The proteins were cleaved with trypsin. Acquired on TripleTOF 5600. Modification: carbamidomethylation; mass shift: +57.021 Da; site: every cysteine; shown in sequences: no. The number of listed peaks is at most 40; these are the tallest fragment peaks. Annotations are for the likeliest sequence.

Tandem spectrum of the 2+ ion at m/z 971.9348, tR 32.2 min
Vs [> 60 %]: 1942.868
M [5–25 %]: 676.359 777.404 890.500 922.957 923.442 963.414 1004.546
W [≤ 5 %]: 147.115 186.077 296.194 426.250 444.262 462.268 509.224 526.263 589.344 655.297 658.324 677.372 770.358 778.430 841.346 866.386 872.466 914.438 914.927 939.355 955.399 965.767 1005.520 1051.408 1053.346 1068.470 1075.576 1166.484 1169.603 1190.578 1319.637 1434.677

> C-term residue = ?
Lysine (K).

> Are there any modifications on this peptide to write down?
Yes. Modification(s): phosphorylation on S3.

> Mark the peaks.
147.12 y1, 296.19 b3-H3PO4, 655.30 b6-H3PO4, 676.36 y6, 777.40 y7, 841.35 b8-H3PO4, 890.50 y8, 922.96 precursor-H3PO4 2+, 955.40 b9-H3PO4, 963.41 precursor-NH3 2+, 1004.55 y9, 1068.47 b10-H3PO4, 1075.58 y10, 1166.48 b10, 1190.58 y11, 1319.64 y12, 1434.68 y13, 1942.87 precursor

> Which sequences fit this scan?
LLS[Phospho]DDEDANLTSQNVTK
Chance of being right: 0.99

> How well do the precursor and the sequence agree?
The error is -0.9 ppm, given a calculated m/z of 971.9357.

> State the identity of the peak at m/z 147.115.
What appears at m/z 147.115 is y1, namely the last residue (K), charge 1+.

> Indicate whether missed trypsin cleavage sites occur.
Missed cleavages: none.

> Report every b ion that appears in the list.
b10.